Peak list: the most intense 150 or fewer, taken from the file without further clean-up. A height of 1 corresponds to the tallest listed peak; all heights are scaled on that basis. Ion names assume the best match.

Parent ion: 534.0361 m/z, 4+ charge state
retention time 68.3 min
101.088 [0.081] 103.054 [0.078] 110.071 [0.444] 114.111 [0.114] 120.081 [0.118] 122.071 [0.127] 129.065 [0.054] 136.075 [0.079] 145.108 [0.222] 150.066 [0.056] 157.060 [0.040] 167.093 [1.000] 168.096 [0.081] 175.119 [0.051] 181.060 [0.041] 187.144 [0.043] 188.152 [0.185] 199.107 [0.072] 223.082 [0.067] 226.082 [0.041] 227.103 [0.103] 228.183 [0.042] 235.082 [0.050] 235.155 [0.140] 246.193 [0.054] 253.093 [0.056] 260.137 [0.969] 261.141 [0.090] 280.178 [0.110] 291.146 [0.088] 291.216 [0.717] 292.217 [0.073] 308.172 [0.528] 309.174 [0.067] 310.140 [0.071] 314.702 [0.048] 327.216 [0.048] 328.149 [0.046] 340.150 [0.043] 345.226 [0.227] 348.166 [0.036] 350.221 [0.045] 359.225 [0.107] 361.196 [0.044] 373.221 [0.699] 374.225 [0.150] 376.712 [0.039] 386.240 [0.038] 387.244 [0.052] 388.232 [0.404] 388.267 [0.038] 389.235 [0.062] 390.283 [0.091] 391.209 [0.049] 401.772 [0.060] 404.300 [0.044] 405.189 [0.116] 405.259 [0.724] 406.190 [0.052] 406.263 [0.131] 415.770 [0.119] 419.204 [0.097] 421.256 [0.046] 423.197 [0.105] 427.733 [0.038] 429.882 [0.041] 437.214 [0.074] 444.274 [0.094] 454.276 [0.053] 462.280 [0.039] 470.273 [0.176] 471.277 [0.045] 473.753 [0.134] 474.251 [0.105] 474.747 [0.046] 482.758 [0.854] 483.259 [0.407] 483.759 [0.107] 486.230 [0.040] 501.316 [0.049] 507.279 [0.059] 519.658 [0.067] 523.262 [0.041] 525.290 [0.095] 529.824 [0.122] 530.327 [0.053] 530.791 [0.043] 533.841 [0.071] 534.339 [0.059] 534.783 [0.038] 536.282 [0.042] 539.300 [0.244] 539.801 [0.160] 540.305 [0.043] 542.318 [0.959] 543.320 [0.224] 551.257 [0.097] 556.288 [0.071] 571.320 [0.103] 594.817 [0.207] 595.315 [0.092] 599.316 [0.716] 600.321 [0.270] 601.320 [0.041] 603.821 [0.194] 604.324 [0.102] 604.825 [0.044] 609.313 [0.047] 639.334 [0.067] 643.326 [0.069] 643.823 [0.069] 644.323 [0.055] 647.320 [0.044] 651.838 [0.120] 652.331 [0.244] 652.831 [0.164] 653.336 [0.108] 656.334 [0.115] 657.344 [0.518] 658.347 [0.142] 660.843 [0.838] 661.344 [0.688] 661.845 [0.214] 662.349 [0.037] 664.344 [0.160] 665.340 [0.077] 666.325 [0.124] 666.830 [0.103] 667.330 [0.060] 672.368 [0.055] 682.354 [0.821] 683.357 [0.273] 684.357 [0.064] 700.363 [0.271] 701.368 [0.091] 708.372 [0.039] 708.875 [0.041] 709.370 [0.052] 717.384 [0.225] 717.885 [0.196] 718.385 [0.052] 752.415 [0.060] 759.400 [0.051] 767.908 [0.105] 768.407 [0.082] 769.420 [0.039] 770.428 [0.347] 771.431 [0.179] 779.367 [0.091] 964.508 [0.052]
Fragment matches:
mz,ion
291.216,y1
405.259,y2
542.318,y3
657.344,y4
770.428,y5
964.508,y6
482.758,y6^2+
539.300,y7^2+
603.821,y8^2+
660.843,y9^2+
717.384,y10^2+
767.908,y11^2+
260.137,b1
373.221,b2
470.273,b3
599.316,b4
700.363,b5
682.354,b10^2+
388.232,y2-NH3
525.290,y3-NH3
639.334,y4-H2O
752.415,y5-H2O
376.712,y5-H2O^2+
473.753,y6-H2O^2+
530.791,y7-NH3^2+
594.817,y8-H2O^2+
651.838,y9-H2O^2+
652.331,y9-NH3^2+
708.875,y10-NH3^2+
759.400,y11-NH3^2+
345.226,a2
571.320,a4
672.368,a5
199.107,internal PE-CO
227.103,internal PE
253.093,internal DH
280.178,internal LH(cam)-CO
308.172,internal LH(cam)
310.140,internal PET-H2O
328.149,internal PET
419.204,internal ELH(cam)-H2O
421.256,internal LH(cam)L
423.197,internal H(cam)LD
437.214,internal ELH(cam)
536.282,internal LH(cam)LD
551.257,internal NELH(cam)
110.071,Imm-H
145.108,whole tag
114.111,reporter ion
261.141,b1 isotope
292.217,y1 isotope
309.174,internal LH(cam) isotope
374.225,b2 isotope
389.235,y2-NH3 isotope
406.263,y2 isotope
471.277,b3 isotope
474.251,y6-H2O^2+ isotope
483.259,y6^2+ isotope
483.759,y6^2+ 2nd isotope
539.801,y7^2+ isotope
540.305,y7^2+ 2nd isotope
543.320,y3 isotope
595.315,y8-H2O^2+ isotope
600.321,b4 isotope
601.320,b4 2nd isotope
604.324,y8^2+ isotope
604.825,y8^2+ 2nd isotope
652.831,y9-NH3^2+ isotope
653.336,y9-NH3^2+ 2nd isotope
658.347,y4 isotope
661.344,y9^2+ isotope
661.845,y9^2+ 2nd isotope
662.349,y9^2+ 3rd isotope
701.368,b5 isotope
709.370,y10-NH3^2+ isotope
717.885,y10^2+ isotope
718.385,y10^2+ 2nd isotope
768.407,y11^2+ isotope
771.431,y5 isotope
Putative IDs:
1. (itraq4)-DLPETLNELH(cam)LDHNK(itraq4), 90%
Modifications: an iTRAQ 4-plex tag on the N-terminus, carbamidomethylation on H10 and an iTRAQ 4-plex tag on K15 | Formula: C87[13C]6H149N25[15N]2O30 | Cleavages seen: 14 of 14 | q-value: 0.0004 | Source protein: Biglycan (BGN, P21810) | Position in protein: 226-240

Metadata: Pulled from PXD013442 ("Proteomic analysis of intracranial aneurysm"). The sample comes from Homo sapiens. Sample conditions: material: brain vessel tissue; groups in itraq mix: control and three intracranial aneurysm subgroups (pooled). Digestion enzyme: trypsin. Precursors were fragmented using HCD; instrument: LTQ Orbitrap.